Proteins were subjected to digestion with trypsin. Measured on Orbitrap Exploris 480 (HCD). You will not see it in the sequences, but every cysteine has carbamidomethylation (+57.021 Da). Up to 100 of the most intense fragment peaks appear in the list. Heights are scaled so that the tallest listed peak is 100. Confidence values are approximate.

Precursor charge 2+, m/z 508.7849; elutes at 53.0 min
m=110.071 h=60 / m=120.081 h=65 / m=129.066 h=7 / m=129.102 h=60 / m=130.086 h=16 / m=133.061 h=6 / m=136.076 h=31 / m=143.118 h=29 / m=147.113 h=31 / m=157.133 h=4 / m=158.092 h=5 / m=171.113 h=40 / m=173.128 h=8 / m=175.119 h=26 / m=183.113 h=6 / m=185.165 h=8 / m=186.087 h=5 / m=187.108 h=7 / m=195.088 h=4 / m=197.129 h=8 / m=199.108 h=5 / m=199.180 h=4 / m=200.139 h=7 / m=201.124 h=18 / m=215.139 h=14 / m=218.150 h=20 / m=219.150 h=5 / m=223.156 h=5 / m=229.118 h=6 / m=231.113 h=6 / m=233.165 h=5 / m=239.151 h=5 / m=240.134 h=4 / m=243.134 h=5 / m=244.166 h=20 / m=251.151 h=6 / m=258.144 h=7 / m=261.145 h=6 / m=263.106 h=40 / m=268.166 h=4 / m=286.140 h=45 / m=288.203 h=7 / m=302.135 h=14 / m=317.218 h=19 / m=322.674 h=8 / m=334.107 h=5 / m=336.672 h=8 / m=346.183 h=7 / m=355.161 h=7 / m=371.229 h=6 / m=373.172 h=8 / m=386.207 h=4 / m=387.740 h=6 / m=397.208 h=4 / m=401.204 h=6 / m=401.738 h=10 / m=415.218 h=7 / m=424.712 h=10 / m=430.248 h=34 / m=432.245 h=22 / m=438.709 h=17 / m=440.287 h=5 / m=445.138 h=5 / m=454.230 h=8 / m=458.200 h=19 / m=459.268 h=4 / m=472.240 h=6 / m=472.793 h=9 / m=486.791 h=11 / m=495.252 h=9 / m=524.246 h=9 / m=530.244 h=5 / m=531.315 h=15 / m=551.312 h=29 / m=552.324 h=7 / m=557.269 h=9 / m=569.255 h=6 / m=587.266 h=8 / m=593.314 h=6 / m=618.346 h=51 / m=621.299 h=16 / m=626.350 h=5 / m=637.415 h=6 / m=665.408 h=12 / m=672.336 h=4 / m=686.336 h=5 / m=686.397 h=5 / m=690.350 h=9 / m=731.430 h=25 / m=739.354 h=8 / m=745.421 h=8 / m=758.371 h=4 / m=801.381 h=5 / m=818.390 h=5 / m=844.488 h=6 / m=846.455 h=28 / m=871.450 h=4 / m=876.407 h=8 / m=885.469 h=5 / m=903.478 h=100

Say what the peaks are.
147.11 → y1
218.15 → y2
317.22 → y3
432.25 → y4
531.32 → y5
618.35 → y6
731.43 → y7
846.46 → y8
903.48 → y9
171.11 → b2
286.14 → b3
129.10 → y1-H2O
130.09 → y1-NH3
200.14 → y2-H2O
201.12 → y2-NH3
415.22 → y4-NH3
885.47 → y9-H2O
143.12 → a2
258.14 → a3
302.14 → int SVD
373.17 → int GDLS
401.20 → int SVDV

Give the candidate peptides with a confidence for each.
IGDLSVDVAK
P(correct): 0.99

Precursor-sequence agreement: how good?
Theory gives m/z 508.7848; the error is then +0.3 ppm.